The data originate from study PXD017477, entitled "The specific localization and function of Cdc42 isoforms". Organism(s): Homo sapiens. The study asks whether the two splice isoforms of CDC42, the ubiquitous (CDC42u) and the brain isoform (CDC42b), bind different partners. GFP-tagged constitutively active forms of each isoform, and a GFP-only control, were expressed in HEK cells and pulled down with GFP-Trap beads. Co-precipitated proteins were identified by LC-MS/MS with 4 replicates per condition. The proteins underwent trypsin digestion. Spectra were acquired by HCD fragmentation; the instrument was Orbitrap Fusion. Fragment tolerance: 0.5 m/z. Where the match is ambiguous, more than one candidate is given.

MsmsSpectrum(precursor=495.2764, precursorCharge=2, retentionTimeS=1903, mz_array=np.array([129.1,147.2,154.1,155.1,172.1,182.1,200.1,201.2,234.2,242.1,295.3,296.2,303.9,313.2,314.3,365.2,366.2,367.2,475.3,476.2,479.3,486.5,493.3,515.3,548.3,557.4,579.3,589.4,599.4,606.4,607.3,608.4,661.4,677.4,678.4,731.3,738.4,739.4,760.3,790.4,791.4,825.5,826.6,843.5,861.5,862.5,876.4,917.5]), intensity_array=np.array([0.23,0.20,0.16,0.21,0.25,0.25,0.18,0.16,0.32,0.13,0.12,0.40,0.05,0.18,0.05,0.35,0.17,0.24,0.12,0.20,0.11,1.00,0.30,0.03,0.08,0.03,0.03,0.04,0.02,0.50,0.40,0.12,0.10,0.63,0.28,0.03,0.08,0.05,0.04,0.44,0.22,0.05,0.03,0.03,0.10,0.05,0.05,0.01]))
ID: QALALQMSK
Estimated confidence: high
Elemental formula: C42H76N12O13S; Mass error: +0.7 ppm; Matched intensity: 77%; Cleavages seen: 8 of 8; Protein: Kinetochore-associated protein 1 (KNTC1, P50748); Position in protein: 1055-1063; Residues the ladder does not order: none
Peak identities:
ion	m/z
precursor-H2O++	486.5
y6	677.4
y5	606.4
y7	790.4
b3-NH3	296.2
y3	365.2
y2	234.2
y4	493.3
y6 13C	678.4
b2-H2O	182.1
a2	172.1
b4-NH3	367.2
y1-H2O	129.1
y7 13C	791.4
y4-NH3	476.2
y1	147.2
b3	313.2
b2	200.1
y4-H2O	475.3
b5-H2O	479.3
y8	861.5
b7-H2O	738.4
y5++	303.9
b8-H2O	825.5
y8 13C	862.5
y5-NH3	589.4